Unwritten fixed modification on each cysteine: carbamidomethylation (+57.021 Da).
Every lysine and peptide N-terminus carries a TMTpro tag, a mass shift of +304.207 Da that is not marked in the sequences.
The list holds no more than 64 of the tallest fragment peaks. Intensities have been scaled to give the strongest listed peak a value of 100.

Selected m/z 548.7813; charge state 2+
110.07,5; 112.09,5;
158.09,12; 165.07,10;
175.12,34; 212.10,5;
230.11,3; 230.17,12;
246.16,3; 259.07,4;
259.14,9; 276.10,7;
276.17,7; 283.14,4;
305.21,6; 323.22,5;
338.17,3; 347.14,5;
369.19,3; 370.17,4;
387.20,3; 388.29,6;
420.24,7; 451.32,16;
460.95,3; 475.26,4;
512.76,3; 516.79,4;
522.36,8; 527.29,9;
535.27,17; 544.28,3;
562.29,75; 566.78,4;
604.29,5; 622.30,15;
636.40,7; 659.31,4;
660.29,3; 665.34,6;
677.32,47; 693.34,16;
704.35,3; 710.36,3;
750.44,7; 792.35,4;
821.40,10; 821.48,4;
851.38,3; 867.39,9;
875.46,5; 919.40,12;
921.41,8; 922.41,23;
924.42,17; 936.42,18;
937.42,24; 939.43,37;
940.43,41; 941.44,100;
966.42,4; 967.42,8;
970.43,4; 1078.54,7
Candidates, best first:
* DDSAQTR (99%)
Modifications: only the fixed ones | Formula: C37[13C]7H74N12[15N]2O18 | Precursor mass error: -0.1 ppm | Explained intensity: 38% | Bonds covered: 6 of 6 | Source protein: E3 ubiquitin-protein ligase RING2 (Rnf2, Q9CQJ4) | Protein positions: 240-246 | Taxon: Mus musculus | Observed mass: 1095.548 Da | Residues whose order the peaks leave open: none
Assignments: y5 (562.29) | y6 (677.32) | y1 (175.12) | b2 (535.27) | b4 (693.34) | b3 (622.30) | y1-NH3 (158.09) | b5 (821.40) | y2-NH3 (259.14) | y2 (276.17) | b1 (420.24) | a4 (665.34) | whole tag (305.21) | immonium R-NH3 (112.09) | b3-H2O (604.29) | y6-H2O (659.31) | y4 (475.26) | y5-H2O (544.28) | y3-NH3 (387.20) | y6-NH3 (660.29)

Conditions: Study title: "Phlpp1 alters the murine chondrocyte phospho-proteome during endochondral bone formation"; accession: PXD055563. The biological source of the sample is Mus musculus. Sample conditions: material: chondrocytes; extract: total protein (unenriched); fraction: 05. The peptides result from digestion with trypsin. Instrument of acquisition: Orbitrap Fusion Lumos.